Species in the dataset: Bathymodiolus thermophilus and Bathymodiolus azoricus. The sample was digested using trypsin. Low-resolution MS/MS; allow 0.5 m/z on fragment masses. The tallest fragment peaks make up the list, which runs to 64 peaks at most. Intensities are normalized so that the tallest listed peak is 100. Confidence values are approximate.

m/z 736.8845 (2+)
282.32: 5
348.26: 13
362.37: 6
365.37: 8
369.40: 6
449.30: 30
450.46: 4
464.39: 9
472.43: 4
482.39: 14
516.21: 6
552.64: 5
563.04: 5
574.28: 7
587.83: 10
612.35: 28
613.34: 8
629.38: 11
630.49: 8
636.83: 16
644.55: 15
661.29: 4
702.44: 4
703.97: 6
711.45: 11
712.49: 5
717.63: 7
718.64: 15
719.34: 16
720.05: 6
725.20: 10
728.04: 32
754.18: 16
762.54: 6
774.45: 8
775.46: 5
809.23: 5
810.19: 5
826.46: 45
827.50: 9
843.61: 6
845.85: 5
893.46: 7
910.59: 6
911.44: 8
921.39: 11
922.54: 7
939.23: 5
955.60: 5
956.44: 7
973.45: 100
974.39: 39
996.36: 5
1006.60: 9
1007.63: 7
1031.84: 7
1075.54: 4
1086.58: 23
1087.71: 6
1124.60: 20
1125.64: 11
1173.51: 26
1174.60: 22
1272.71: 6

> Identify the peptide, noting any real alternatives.
LSVSLFDVYSNTK
Match probability: 0.99

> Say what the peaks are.
b3-H2O (282.32) | y3 (362.37) | b4-H2O (369.40) | y4 (449.30) | y4 13C (450.46) | a5 (472.43) | b5-H2O (482.39) | y5 (612.35) | y5 13C (613.34) | b6-H2O (629.38) | y11 2+ (636.83) | y6 (711.45) | y6 13C (712.49) | p-H2O 2+ (728.04) | b7 (762.54) | y7 (826.46) | y7 13C (827.50) | b8-H2O (843.61) | y8-NH3 (956.44) | y8 (973.45) | y8 13C (974.39) | b9-H2O (1006.60) | y9 (1086.58) | y9 13C (1087.71) | y10 (1173.51) | y10 13C (1174.60) | y11 (1272.71)

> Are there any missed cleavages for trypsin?
Count: 0.